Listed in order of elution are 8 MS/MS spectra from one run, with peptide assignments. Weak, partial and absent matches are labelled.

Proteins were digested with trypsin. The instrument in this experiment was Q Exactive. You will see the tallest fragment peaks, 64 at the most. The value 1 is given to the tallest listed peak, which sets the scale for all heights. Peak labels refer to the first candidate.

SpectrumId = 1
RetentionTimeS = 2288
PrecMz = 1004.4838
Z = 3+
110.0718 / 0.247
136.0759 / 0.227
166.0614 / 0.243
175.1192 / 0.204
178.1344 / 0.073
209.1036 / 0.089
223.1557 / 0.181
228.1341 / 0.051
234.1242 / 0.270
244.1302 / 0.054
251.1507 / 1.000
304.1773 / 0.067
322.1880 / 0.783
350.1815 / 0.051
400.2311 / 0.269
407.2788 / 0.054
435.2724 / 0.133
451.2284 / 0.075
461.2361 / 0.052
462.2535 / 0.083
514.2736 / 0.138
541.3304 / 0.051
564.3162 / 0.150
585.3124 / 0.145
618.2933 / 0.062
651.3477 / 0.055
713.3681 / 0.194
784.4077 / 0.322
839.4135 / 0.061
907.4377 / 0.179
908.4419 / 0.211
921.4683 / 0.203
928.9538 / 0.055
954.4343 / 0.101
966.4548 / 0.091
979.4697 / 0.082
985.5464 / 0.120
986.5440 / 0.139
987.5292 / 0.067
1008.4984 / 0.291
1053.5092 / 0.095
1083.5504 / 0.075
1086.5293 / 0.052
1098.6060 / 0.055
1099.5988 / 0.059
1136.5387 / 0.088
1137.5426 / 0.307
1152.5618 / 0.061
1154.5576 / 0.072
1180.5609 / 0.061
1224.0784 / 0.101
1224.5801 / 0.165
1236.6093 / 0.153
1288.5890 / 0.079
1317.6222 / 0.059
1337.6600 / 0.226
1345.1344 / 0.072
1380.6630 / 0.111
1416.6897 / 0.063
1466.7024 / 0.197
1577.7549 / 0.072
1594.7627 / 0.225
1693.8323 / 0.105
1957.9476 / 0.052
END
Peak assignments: 175.1192 y1 | 400.2311 y3 | 514.2736 y4 | 585.3124 y5 | 713.3681 y6 | 784.4077 y7 | 921.4683 y8 | 461.2361 y8++ | 1008.4984 y9 | 1137.5426 y10 | 1236.6093 y11 | 1337.6600 y12 | 1466.7024 y13 | 1594.7627 y14 | 1693.8323 y15 | 928.9538 y16++ | 1957.9476 y17 | 979.4697 y17++ | 1086.5293 y19++ | 1180.5609 y21++ | 1224.0784 y22++ | 1288.5890 y23++ | 1345.1344 y24++ | 1380.6630 y25++ | 966.4548 y26+++ | 251.1507 b2 | 322.1880 b3 | 435.2724 b4 | 564.3162 b5 | 651.3477 b6 | 839.4135 b8 | 954.4343 b9 | 1053.5092 b10 | 1154.5576 b11 | 1317.6222 b12 | 1416.6897 b13 | 304.1773 b3-H2O | 1136.5387 b11-H2O | 223.1557 a2 | 407.2788 a4 | 209.1036 internal HA | 228.1341 internal VQ | 451.2284 internal HALE | 110.0718 imm. H | 136.0759 imm. Y | 1224.5801 y22++ M+1
Proposed sequence: LHALESGMDVTYVQETVESHAQANPQR as its M+1 isotope, probability 99%
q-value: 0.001
Precursor neutral mass: 3010.430 Da (M+1 peak)

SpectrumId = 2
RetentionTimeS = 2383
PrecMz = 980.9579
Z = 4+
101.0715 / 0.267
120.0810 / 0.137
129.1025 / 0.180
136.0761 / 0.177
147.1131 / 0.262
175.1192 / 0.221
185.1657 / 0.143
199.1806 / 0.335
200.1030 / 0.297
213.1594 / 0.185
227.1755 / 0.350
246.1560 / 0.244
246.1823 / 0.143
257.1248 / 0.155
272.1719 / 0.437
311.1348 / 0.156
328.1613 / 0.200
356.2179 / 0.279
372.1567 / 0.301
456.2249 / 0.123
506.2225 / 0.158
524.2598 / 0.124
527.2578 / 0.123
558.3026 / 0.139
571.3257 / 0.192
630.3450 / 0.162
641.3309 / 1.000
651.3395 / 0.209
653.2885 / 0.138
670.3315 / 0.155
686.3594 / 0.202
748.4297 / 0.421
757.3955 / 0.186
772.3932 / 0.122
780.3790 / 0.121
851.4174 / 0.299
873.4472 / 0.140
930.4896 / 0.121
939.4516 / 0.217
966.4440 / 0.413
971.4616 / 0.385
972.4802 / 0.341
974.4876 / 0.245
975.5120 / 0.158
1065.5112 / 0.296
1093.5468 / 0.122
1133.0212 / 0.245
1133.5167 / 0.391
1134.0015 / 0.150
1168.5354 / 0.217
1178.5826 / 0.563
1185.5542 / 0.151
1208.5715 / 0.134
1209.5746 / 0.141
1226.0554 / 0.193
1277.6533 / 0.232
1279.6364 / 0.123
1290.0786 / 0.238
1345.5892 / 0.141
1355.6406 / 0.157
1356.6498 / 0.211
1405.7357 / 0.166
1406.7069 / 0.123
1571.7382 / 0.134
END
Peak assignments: 147.1131 y1 | 246.1823 y2 | 651.3395 y5 | 780.3790 y6 | 851.4174 y7 | 966.4440 y8 | 1065.5112 y9 | 1133.0212 y21++ | 1168.5354 y22++ | 1226.0554 y23++ | 1290.0786 y25++ | 227.1755 b2 | 356.2179 b3 | 558.3026 b5 | 686.3594 b6 | 757.3955 b7 | 129.1025 y1-H2O | 524.2598 y9-H2O++ | 1345.5892 y26-NH3++ | 199.1806 a2 | 200.1030 internal AGA | 257.1248 internal QGA | 328.1613 internal QAQ | 456.2249 internal QAQQ | 101.0715 imm. Q | 120.0810 imm. F | 1133.5167 y21++ M+1
Proposed sequence: LLEMAQAQQAQQGADAGADNAAQKDDDVVDAEFEEVK as its M+2 isotope, probability 85%
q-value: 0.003
Precursor neutral mass: 3919.802 Da (M+2 peak)

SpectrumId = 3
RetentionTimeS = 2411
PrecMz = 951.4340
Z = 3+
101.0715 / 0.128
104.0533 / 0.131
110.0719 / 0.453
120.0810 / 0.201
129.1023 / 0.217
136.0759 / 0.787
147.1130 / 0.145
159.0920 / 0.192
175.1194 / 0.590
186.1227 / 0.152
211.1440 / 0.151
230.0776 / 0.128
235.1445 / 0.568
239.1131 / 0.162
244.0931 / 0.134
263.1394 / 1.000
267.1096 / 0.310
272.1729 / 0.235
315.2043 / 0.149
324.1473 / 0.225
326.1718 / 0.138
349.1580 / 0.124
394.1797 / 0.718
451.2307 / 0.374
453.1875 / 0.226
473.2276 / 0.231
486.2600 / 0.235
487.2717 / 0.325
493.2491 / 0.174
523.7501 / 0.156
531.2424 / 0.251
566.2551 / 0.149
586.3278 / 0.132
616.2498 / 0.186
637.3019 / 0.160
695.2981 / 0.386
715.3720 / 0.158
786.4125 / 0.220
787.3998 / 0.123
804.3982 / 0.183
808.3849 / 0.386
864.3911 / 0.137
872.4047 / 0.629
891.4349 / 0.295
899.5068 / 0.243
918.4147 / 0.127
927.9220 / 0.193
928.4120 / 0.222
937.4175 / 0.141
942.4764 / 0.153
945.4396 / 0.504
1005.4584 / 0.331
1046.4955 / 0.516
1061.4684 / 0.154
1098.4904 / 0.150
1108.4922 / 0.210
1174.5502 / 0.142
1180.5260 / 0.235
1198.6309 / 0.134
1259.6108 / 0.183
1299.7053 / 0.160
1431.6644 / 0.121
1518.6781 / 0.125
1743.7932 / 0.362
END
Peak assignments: 175.1194 y1 | 451.2307 y3 | 566.2551 y4 | 695.2981 y5 | 808.3849 y6 | 945.4396 y7 | 473.2276 y7++ | 1046.4955 y8 | 523.7501 y8++ | 1259.6108 y10 | 1431.6644 y12 | 1518.6781 y13 | 1743.7932 y15 | 872.4047 y15++ | 1005.4584 y17++ | 1098.4904 y18++ | 263.1394 b2 | 394.1797 b3 | 493.2491 b4 | 1108.4922 b8 | 928.4120 y7-NH3 | 927.9220 y16-H2O++ | 235.1445 a2 | 230.0776 internal DN | 239.1131 internal TH | 267.1096 internal HE | 324.1473 internal WH | 453.1875 internal WHE | 616.2498 internal YWHE | 101.0715 imm. Q | 104.0533 imm. M | 110.0719 imm. H | 120.0810 imm. F | 136.0759 imm. Y | 159.0920 imm. W
Proposed sequence: VYMVYWHEPQSGDNVTHIEDFER as its M+1 isotope, probability 99%
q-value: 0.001
Precursor neutral mass: 2851.280 Da (M+1 peak)

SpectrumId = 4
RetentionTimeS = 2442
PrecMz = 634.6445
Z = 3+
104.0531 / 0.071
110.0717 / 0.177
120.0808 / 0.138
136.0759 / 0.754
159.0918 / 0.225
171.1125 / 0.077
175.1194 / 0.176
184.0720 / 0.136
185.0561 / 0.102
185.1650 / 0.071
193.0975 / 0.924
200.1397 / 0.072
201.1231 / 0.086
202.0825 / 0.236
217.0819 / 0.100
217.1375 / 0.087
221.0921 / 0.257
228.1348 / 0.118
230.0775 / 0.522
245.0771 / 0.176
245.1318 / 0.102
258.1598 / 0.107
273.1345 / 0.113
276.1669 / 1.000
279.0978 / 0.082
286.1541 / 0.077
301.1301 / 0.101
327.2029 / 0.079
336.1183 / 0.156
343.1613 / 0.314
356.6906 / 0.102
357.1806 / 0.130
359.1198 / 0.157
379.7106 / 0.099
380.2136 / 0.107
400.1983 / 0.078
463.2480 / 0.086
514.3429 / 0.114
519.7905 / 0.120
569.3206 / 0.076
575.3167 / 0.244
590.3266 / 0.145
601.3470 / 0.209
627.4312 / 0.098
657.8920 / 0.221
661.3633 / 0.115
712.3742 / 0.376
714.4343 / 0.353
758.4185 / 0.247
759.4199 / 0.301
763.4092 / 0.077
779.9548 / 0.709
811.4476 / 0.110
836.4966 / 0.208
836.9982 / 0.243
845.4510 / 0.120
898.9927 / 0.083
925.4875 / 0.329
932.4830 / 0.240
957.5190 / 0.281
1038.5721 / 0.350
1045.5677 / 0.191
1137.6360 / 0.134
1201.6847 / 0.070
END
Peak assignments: 175.1194 y1 | 276.1669 y2 | 575.3167 y5 | 712.3742 y6 | 356.6906 y6++ | 811.4476 y7 | 925.4875 y8 | 463.2480 y8++ | 1038.5721 y9 | 519.7905 y9++ | 1137.6360 y10 | 569.3206 y10++ | 221.0921 b2 | 336.1183 b3 | 258.1598 y2-H2O | 193.0975 a2 | 200.1397 internal IN-CO | 217.0819 internal DT | 228.1348 internal IN | 245.0771 internal N[Deamidated]E | 273.1345 internal NW-CO | 279.0978 internal YN[Deamidated] | 286.1541 internal WV | 301.1301 internal NW | 327.2029 internal VIN | 359.1198 internal N[Deamidated]EN | 400.1983 internal NWV | 110.0717 imm. H | 136.0759 imm. Y | 159.0918 imm. W
Proposed sequence: GYN[Deamidated]ENWVINVHAIDTR, probability 80%; GYNEN[Deamidated]WVINVHAIDTR, probability 10%
Precursor neutral mass: 1900.912 Da

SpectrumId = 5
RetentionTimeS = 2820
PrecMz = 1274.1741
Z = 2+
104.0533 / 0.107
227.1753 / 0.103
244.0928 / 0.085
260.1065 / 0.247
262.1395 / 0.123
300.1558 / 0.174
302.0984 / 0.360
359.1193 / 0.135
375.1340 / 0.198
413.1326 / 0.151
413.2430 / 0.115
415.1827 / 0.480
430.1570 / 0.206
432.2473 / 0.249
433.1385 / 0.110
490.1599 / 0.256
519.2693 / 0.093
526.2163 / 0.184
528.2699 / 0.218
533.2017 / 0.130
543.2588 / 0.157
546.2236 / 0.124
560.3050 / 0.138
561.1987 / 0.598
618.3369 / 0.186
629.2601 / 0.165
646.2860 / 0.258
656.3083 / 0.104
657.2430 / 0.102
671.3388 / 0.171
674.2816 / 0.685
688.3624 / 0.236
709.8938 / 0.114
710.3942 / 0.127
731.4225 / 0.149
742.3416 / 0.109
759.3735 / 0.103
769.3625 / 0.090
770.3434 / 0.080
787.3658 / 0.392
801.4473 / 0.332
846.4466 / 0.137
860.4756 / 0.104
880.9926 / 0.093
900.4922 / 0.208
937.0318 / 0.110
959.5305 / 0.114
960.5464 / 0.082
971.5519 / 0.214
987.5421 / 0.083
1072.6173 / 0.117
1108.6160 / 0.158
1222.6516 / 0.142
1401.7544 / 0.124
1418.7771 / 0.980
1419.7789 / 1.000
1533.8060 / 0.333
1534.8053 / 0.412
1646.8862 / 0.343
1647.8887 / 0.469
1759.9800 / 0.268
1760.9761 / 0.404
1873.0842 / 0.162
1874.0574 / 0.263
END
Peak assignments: 262.1395 y2 | 432.2473 y4 | 560.3050 y5 | 688.3624 y6 | 801.4473 y7 | 971.5519 y9 | 1108.6160 y10 | 1222.6516 y11 | 1418.7771 y13 | 709.8938 y13++ | 1533.8060 y14 | 1646.8862 y15 | 1759.9800 y16 | 937.0318 y17++ | 260.1065 b2 | 375.1340 b3 | 490.1599 b4 | 561.1987 b5 | 674.2816 b6 | 787.3658 b7 | 671.3388 y6-NH3 | 1401.7544 y13-NH3 | 769.3625 b7-H2O | 770.3434 b7-NH3 | 533.2017 a5 | 646.2860 a6 | 759.3735 a7 | 227.1753 internal II | 244.0928 internal QD | 300.1558 internal DAI | 302.0984 internal DDA | 359.1193 internal QDD | 413.2430 internal DAII | 415.1827 internal DDAI | 430.1570 internal QDDA | 519.2693 internal PVNHA | 618.3369 internal PVNHAV | 104.0533 imm. M | 710.3942 y13++ M+1 | 1419.7789 y13 M+1 | 1534.8053 y14 M+1 | 1647.8887 y15 M+1 | 1760.9761 y16 M+1
Proposed sequence: MQDDAIIILDPVNHAVIQQGLDK as its M+1 isotope, probability 99%
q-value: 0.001
Precursor neutral mass: 2546.334 Da (M+1 peak)

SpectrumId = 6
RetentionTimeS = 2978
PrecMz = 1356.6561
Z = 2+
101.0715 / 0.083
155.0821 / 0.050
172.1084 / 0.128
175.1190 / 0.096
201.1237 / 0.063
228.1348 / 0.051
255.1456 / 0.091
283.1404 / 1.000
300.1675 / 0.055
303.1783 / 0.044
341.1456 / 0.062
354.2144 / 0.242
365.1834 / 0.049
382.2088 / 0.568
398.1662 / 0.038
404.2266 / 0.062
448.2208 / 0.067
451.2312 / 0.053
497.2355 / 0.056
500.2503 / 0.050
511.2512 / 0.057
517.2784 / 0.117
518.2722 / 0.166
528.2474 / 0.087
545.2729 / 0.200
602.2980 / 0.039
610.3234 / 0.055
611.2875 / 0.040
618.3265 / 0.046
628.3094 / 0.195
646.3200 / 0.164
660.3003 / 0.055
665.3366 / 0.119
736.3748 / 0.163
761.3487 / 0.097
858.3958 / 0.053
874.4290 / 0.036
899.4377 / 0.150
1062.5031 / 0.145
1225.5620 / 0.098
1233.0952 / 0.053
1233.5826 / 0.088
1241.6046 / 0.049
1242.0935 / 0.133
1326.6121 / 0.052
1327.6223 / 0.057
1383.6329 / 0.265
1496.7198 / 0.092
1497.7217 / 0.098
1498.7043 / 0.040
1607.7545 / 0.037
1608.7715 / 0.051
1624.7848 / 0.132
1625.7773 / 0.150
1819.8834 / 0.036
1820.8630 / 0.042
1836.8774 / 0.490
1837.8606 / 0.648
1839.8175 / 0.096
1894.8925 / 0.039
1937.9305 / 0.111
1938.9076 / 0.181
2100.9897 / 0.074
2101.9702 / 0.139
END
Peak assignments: 175.1190 y1 | 303.1783 y2 | 404.2266 y3 | 518.2722 y4 | 665.3366 y5 | 736.3748 y6 | 899.4377 y7 | 1062.5031 y8 | 1225.5620 y9 | 1326.6121 y10 | 1383.6329 y11 | 1496.7198 y12 | 1624.7848 y13 | 1836.8774 y15 | 1937.9305 y16 | 2100.9897 y17 | 1241.6046 y21++ | 511.2512 b5 | 610.3234 b6 | 874.4290 b8 | 1607.7545 y13-NH3 | 365.1834 b4-H2O | 201.1237 a2 | 283.1404 internal PGQ | 341.1456 internal PDQ | 382.2088 internal PGQV | 448.2208 internal GQVY | 545.2729 internal PGQVY | 646.3200 internal PGQVYT | 101.0715 imm. Q | 1327.6223 y10 M+1 | 1497.7217 y12 M+1 | 1608.7715 y13-NH3 M+1 | 1625.7773 y13 M+1
Proposed sequence: DIPGQVYTPDQLGTYYYAFNTQR as its M+2 isotope, probability 95%; DIPGQVYTPDQ[Deamidated]LGTYYYAFNTQR as its M+1 isotope, probability 5%
Deamidation and a 13C precursor both add about 1 Da.
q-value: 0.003
Precursor neutral mass: 2711.298 Da (M+2 peak)

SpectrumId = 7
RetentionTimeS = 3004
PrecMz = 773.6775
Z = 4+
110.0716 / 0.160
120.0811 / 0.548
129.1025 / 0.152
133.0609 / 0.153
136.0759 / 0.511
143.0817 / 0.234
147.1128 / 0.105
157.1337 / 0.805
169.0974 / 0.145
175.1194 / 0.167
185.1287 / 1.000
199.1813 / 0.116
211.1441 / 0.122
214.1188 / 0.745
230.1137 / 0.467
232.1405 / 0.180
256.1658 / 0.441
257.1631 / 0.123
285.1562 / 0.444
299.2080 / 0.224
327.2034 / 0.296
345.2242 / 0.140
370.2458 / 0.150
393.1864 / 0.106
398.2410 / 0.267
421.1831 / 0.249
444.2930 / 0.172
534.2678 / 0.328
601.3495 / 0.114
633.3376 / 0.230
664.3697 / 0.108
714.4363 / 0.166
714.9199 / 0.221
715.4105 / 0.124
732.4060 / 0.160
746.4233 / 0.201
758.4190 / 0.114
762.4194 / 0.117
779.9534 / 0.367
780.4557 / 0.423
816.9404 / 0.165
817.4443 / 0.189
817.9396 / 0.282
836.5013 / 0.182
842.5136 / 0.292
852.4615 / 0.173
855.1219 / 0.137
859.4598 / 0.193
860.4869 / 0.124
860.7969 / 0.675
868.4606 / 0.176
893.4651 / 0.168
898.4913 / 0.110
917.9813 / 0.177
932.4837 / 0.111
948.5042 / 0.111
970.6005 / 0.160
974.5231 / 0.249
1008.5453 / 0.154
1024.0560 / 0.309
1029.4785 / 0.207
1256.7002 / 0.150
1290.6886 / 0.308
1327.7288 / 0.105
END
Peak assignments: 175.1194 y1 | 232.1405 y2 | 345.2242 y3 | 444.2930 y4 | 842.5136 y8 | 970.6005 y9 | 1256.7002 y12 | 1327.7288 y13 | 664.3697 y13++ | 816.9404 y16++ | 852.4615 y17++ | 974.5231 y19++ | 1024.0560 y20++ | 1290.6886 y25++ | 860.7969 y25+++ | 898.4913 y26+++ | 185.1287 b2 | 256.1658 b3 | 327.2034 b4 | 398.2410 b5 | 758.4190 b16++ | 157.1337 a2 | 299.2080 a4 | 370.2458 a5 | 143.0817 internal AA | 169.0974 internal PA | 211.1441 internal IP | 214.1188 internal AAA | 230.1137 internal TAG | 285.1562 internal AAAA | 421.1831 internal PADH | 534.2678 internal PADHI | 633.3376 internal PADHIV | 110.0716 imm. H | 120.0811 imm. F | 817.4443 y16++ M+1 | 817.9396 y16++ M+2
Proposed sequence: IAAAAIPADHIVLMAGFTAGNDKGELVVLGR as its M+1 isotope, probability 99%
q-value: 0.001
Precursor neutral mass: 3090.681 Da (M+1 peak)

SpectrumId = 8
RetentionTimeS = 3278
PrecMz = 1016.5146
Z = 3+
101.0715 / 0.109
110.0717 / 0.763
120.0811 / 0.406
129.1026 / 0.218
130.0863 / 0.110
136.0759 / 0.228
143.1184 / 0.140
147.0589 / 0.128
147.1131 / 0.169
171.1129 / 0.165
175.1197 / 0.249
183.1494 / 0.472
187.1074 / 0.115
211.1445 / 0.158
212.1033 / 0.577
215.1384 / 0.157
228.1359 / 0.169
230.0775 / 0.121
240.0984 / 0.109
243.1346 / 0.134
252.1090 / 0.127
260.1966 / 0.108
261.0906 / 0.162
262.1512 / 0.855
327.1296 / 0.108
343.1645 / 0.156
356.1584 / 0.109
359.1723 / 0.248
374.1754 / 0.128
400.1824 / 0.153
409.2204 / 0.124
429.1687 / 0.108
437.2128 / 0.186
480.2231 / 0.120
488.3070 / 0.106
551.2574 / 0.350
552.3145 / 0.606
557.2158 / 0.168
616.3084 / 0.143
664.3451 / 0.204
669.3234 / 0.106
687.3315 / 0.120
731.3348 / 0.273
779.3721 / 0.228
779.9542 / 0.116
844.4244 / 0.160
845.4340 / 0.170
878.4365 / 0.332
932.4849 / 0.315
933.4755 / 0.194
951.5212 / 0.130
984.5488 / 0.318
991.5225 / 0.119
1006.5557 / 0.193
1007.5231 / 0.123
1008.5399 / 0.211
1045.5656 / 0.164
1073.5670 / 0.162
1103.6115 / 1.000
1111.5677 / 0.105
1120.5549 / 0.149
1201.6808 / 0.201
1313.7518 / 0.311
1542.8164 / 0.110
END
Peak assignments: 147.1131 y1 | 260.1966 y2 | 488.3070 y4 | 1006.5557 y9 | 1103.6115 y10 | 552.3145 y10++ | 1313.7518 y12 | 1542.8164 y15 | 687.3315 b7 | 129.1026 y1-H2O | 130.0863 y1-NH3 | 212.1033 b2-H2O | 429.1687 b4-NH3 | 557.2158 b6-NH3 | 669.3234 b7-H2O | 101.0715 a1 | 228.1359 internal GLG | 230.0775 internal GGD | 327.1296 internal GGDP | 343.1645 internal IGGD | 356.1584 internal PGSN | 616.3084 internal PGSNFI | 120.0811 imm. F
Proposed sequence: QTTDAGLGQSTC[Propionamide]VGIGGDPIPGSNFIDILK as its M+2 isotope, probability 90%
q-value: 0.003
Precursor neutral mass: 3046.522 Da (M+2 peak)